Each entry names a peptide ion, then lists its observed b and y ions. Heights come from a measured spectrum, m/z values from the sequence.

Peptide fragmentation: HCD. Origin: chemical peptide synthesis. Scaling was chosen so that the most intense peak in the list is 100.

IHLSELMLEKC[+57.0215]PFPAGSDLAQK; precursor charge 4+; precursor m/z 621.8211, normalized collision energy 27
147.113	5	y1
251.150	18	b2
275.171	3	y2
331.179	1	y6^2
346.208	4	y3
347.200	2	b6^2
364.234	10	b3
412.720	3	b7^2
443.735	71	y9^2
451.266	2	b4
459.293	9	y4
469.262	3	b8^2
484.584	2	b12^3
574.320	5	y5
580.309	15	b5
597.831	2	b10^2
661.352	8	y6
677.846	80	b11^2
693.393	37	b6
709.858	4	y13^2
718.373	47	y7
726.373	11	b12^2
774.380	5	y14^2
789.410	30	y8
799.907	27	b13^2
824.433	26	b7
830.922	8	y15^2
883.952	2	b15^2
886.463	100	y9
896.442	2	y16^2
937.518	7	b8
1013.492	2	b18^2
1066.560	7	b9
1105.553	2	b20^2
1130.584	5	y11
1194.655	5	b10

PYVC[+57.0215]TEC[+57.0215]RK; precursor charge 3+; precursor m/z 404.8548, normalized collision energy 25
147.113	2	y1
232.126	7	y3^2
261.123	13	b2
303.214	2	y2
347.171	2	y5^2
360.192	5	b3
427.186	33	y6^2
463.245	15	y3
476.721	66	y7^2
520.222	4	b4
558.252	100	y8^2
592.287	10	y4
621.270	1	b5
693.335	16	y5
853.365	21	y6

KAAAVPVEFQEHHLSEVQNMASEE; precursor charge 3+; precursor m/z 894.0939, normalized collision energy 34
148.060	30	y1
200.139	11	b2
271.176	19	b3
277.103	13	y2
342.214	26	b4
364.135	19	y3
435.172	6	y4
441.282	100	b5
538.335	3	b6
566.213	1	y5
637.403	5	b7
654.341	1	b12^2
722.870	8	b13^2
766.446	7	b8
779.412	7	b14^2
822.928	5	b15^2
887.450	16	b16^2
936.984	13	b17^2
1001.013	8	b18^2
1058.035	8	b19^2
1170.615	1	b11
1205.553	3	y21^2
1307.674	2	b12

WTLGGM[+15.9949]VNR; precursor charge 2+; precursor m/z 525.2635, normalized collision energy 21
175.119	5	y1
288.134	60	b2
289.162	5	y2
325.158	1	y6^2
381.700	26	y7^2
388.230	5	y3
401.218	4	b3
432.224	4	y8^2
458.240	4	b4
535.266	3	y4
592.287	14	y5
649.309	64	y6
762.393	100	y7
863.440	21	y8

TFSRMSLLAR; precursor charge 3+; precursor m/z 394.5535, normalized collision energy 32
175.119	24	y1
246.156	10	y2
249.123	2	b2
359.240	16	y3
423.753	3	y7^2
467.269	100	y8^2
472.324	7	y4
492.257	2	b4
540.803	52	y9^2
559.356	13	y5
690.397	16	y6
710.329	2	b6

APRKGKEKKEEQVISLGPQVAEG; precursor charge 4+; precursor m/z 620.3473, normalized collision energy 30
205.082	10	y2
276.119	12	y3
503.623	6	b13^3
541.318	8	b14^3
570.328	14	b15^3
608.023	16	b16^3
627.030	100	b17^3
659.381	12	b18^3
702.067	82	b19^3
705.397	2	b12^2
735.090	16	b20^3
754.931	8	b13^2
758.769	8	b21^3
811.473	12	b14^2
854.989	8	b15^2
857.436	6	y9
911.531	16	b16^2
940.042	26	b17^2
1052.597	8	b19^2